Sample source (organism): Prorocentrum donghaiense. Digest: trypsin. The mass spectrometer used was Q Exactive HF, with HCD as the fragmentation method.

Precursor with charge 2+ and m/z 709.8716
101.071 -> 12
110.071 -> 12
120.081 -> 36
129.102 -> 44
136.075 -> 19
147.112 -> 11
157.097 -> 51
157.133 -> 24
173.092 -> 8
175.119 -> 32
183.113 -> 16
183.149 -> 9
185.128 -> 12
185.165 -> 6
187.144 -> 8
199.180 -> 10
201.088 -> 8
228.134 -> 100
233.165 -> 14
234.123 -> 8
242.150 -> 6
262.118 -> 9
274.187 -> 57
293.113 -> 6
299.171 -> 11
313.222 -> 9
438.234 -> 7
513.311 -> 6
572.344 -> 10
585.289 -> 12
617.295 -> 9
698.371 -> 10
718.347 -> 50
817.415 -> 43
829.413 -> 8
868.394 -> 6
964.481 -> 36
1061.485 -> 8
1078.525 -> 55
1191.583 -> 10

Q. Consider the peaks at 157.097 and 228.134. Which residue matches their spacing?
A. The gap is 71.037, which matches alanine (A), residue mass 71.037.

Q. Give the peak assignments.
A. 120.081: F immonium; 129.102: a2; 157.097: b2; 157.133: internal-AI-CO; 175.119: y1; 185.128: internal-AI; 228.134: b3; 234.123: internal-NF-CO; 262.118: internal-NF; 274.187: y2; 299.171: internal-AIN; 438.234: b5-NH3; 617.295: y5; 718.347: y6; 817.415: y7; 964.481: y8; 1078.525: y9

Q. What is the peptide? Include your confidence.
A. GVAINFVTNNDVR
P(correct): 0.99

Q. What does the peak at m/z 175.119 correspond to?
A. What appears at m/z 175.119 is y1, namely the last residue (R), charge 1+.

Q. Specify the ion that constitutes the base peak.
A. Ion: b3. m/z: 228.134. Corresponds to the first 3 residues (GVA), charge 1+.

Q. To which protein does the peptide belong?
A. RNA helicase (PCOR1329_LOCUS2395, A0ABN9PIV8, Prorocentrum cordatum), residues 355 to 367; the same sequence is also encoded elsewhere (other genes: 1).

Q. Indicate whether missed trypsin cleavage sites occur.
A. Zero missed sites.